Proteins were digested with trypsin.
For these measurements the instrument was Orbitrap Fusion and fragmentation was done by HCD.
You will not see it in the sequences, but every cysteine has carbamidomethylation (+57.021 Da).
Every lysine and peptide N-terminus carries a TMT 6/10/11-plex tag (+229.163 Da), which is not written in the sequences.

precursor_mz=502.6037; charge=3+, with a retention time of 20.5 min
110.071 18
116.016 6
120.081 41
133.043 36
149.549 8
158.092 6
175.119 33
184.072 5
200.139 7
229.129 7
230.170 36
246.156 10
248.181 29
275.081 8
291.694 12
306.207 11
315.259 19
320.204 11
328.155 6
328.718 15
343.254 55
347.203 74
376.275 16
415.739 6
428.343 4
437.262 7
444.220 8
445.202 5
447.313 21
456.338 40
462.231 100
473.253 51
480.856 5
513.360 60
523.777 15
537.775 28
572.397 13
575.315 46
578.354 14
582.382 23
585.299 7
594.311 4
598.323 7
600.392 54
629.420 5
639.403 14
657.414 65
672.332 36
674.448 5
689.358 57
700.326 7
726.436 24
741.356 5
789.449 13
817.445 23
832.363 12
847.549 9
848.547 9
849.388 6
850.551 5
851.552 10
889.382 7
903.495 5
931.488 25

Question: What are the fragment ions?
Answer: 133.043: immonium C(cam), 158.092: y1-NH3, 175.119: y1, 229.129: y2-NH3, 230.170: intact tag, 246.156: y2, 275.081: int CN, 315.259: a1, 343.254: b1, 347.203: y3, 428.343: a2, 444.220: y4-H2O, 445.202: y4-NH3, 456.338: b2, 462.231: y4, 513.360: b3, 572.397: a4, 575.315: y5, 582.382: b4-H2O, 600.392: b4, 629.420: a5, 639.403: b5-H2O, 657.414: b5, 672.332: y6-NH3, 689.358: y6, 789.449: a6, 817.445: b6, 832.363: y7-NH3, 849.388: y7, 889.382: y8-NH3, 903.495: a7, 931.488: b7

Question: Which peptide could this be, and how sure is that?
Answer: IIGSGCNLDTAR
Confidence: secure, 99%

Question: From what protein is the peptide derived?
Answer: L-lactate dehydrogenase A-like 6B (LDHAL6B, Q9BYZ2), residues 207 to 218.

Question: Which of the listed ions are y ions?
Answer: y1, y2, y3, y4, y5, y6 and y7.